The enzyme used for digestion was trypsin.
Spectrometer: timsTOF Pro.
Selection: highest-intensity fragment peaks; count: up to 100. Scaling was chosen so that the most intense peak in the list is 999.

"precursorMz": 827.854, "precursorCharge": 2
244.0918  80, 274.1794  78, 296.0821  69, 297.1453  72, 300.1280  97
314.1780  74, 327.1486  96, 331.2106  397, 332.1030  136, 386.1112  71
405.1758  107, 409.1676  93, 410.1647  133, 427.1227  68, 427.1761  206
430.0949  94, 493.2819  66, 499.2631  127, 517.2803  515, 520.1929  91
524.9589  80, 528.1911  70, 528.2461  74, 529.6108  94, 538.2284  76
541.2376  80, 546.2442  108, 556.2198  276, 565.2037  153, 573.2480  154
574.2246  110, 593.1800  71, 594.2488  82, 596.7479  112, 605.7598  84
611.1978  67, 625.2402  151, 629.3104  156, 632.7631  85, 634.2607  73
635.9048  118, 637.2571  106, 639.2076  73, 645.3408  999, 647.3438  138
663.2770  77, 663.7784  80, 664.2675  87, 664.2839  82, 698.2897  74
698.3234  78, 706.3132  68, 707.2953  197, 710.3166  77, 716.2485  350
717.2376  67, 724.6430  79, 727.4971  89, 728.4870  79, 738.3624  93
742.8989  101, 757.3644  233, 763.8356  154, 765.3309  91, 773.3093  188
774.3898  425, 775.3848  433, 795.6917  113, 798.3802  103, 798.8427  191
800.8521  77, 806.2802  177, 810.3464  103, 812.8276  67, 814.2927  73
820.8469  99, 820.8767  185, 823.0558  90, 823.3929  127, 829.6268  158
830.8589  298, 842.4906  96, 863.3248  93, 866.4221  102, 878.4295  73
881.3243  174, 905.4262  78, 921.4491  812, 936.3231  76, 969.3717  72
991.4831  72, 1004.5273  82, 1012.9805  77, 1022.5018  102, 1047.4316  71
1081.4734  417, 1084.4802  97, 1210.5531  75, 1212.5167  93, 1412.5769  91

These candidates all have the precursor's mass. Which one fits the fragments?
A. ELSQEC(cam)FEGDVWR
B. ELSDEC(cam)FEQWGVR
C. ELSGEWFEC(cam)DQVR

Best fit: B

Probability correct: 0.99
What each peak is: 645.34 [y5], 921.45 [y7], 517.28 [y4], 774.39 [y6], 1081.47 [y8], 331.21 [y3], 716.25 [b6-H2O], 556.22 [b5-H2O], 757.36 [y6-NH3], 427.18 [b4-H2O], 881.32 [b7], 565.20 [C(cam)FEQ internal], 332.10 [SDE internal], 596.75 [y9-H2O^2+], 574.22 [b5], 405.18 [FEQ internal], 863.32 [b7-H2O], 1412.58 [y11], 605.76 [y9^2+], 664.28 [y10^2+ 2nd isotope], 541.24 [y8^2+], 663.78 [y10^2+ isotope], 274.18 [y2], 663.28 [y10^2+], 1210.55 [y9], 314.18 [y3-NH3], 698.29 [y11-NH3^2+]